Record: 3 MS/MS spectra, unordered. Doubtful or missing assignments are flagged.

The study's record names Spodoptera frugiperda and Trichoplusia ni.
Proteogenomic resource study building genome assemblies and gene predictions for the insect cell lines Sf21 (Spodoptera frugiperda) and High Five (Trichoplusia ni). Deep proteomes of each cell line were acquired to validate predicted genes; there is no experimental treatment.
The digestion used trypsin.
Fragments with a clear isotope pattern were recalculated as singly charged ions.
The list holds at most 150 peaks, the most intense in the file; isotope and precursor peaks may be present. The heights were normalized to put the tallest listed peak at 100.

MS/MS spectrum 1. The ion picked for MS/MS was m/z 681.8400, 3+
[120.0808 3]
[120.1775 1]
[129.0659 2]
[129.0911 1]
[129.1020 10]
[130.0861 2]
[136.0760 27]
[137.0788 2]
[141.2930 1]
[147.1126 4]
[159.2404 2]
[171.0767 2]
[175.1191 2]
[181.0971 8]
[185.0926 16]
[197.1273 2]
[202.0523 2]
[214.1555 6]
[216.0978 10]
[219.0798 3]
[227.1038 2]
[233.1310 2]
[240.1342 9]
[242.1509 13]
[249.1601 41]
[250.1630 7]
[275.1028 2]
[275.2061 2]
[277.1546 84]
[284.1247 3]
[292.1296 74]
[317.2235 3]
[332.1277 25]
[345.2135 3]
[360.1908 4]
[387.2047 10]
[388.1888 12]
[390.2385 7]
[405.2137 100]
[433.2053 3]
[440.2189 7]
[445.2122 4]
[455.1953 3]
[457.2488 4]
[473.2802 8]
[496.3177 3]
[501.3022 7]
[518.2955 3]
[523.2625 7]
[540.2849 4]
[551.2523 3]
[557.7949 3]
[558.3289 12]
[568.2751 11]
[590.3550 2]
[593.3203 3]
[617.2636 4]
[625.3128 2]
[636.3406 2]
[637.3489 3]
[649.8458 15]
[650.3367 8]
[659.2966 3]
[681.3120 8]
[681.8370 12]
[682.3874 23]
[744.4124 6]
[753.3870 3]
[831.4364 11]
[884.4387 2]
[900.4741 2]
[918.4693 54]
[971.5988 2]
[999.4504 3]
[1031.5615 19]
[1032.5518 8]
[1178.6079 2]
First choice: unidentified

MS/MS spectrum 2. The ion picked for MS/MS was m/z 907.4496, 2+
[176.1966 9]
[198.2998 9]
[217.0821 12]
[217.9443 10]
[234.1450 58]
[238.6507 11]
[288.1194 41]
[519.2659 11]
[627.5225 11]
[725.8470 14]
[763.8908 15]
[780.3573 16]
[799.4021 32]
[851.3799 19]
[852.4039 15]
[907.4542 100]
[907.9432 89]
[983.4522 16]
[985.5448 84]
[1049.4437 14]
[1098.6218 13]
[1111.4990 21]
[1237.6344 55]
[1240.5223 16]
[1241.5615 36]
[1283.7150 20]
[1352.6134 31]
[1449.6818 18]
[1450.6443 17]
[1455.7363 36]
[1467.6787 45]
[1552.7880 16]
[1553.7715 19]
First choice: not identified

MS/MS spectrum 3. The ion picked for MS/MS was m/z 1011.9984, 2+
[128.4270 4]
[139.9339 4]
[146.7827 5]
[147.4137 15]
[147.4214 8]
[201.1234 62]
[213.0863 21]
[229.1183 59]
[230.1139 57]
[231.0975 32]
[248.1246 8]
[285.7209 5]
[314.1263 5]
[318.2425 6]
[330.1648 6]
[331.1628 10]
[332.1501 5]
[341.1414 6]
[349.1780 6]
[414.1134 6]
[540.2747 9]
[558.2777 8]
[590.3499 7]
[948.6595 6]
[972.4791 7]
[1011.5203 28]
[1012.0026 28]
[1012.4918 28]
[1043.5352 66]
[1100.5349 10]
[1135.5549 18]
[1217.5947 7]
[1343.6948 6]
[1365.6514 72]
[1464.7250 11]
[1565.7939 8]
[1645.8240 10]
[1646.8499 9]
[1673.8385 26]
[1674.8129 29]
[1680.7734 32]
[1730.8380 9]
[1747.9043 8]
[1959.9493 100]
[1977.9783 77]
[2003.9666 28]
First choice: no confident match